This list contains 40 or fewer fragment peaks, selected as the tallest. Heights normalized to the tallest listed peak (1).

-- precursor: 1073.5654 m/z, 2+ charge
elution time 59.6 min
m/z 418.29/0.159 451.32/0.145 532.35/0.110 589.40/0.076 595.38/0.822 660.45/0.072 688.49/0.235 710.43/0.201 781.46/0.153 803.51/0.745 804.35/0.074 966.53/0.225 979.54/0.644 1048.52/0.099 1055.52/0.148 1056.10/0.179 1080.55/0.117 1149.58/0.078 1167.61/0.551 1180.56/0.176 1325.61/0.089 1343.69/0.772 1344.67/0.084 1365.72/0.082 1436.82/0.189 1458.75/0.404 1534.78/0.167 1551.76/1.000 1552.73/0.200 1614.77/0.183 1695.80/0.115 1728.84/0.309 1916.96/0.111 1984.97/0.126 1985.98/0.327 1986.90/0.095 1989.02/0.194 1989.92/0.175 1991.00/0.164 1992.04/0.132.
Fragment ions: 418.29 [b1] | 451.32 [y1] | 532.35 [b2] | 589.40 [b3] | 595.38 [y3] | 660.45 [a4] | 688.49 [b4] | 710.43 [y4] | 781.46 [y5] | 803.51 [b5] | 804.35 [b5 13C] | 966.53 [b6] | 979.54 [y7] | 1048.52 [y8-H2O] | 1080.55 [b7] | 1149.58 [b8-H2O] | 1167.61 [b8] | 1180.56 [y9] | 1325.61 [y10-H2O] | 1343.69 [y10] | 1344.67 [y10 13C] | 1365.72 [b10] | 1436.82 [b11] | 1458.75 [y11] | 1534.78 [b12-NH3] | 1551.76 [b12] | 1552.73 [b12 13C] | 1614.77 [y13] | 1695.80 [b14] | 1728.84 [y14]
Putative peptide: (+304.21)-INGVDYNSPTADGSK(+304.21)
Estimated confidence: 0.99
Modifications: a TMTpro tag on the N-terminus and a TMTpro tag on K15
Monoisotopic mass: 2145.1199 Da
Matched intensity: 83%
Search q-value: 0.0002
From protein: Neutral metalloproteinase (KY5_0630c, A0A291Q2C1)
Taxon: Streptomyces formicae
Residues whose order the peaks leave open: P9-T10, G13-S14

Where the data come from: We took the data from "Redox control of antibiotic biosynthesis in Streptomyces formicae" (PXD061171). Organism of origin: Streptomyces formicae. The sample: material: whole-cell biomass; medium: SFM agar; time: 5 days growth. Cleaved with trypsin. Instrument: Orbitrap Eclipse (fragmentation by CID). Fragments were measured at unit resolution, so match them within 0.5 m/z.